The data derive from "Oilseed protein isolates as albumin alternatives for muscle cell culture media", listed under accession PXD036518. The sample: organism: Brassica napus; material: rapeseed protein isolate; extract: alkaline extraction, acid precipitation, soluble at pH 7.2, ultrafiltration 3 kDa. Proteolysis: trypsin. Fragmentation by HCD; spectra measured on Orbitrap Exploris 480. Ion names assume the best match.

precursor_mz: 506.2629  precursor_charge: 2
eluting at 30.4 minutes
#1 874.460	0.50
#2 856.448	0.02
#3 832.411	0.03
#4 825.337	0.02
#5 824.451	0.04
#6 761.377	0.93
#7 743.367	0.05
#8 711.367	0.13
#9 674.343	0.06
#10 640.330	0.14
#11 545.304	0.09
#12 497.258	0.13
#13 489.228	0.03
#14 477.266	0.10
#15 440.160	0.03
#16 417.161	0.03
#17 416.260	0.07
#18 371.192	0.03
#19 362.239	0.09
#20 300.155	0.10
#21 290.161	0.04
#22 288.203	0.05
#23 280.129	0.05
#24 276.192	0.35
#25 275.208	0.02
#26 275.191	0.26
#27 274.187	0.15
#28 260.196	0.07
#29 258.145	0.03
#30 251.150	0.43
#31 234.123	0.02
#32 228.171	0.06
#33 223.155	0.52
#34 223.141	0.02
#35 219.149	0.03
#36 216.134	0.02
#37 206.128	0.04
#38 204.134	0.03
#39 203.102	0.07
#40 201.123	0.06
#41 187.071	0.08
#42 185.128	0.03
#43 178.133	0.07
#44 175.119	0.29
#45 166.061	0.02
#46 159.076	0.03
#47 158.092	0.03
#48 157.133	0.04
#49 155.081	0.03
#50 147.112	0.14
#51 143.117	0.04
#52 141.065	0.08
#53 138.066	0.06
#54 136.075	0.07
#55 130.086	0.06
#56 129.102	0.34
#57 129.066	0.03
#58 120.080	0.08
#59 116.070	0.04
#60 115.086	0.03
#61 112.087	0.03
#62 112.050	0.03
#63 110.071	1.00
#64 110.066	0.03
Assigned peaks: 110.071 -> immonium H | 112.087 -> immonium R-17 | 158.092 -> y1-17 | 175.119 -> y1 | 201.123 -> LS internal | 223.155 -> a2 | 251.150 -> b2 | 300.155 -> EAV internal | 371.192 -> EAVA internal | 416.260 -> y4 | 417.161 -> SEEA internal | 497.258 -> p-18(2+) | 545.304 -> y5 | 674.343 -> y6 | 743.367 -> y7-18 | 761.377 -> y7 | 856.448 -> y8-18 | 874.460 -> y8
Best hit: HLSEEAVAR (confidence 99%)
Mods: none; Calculated monoisotopic mass: 1010.5145 Da; Precursor error: -3.2 ppm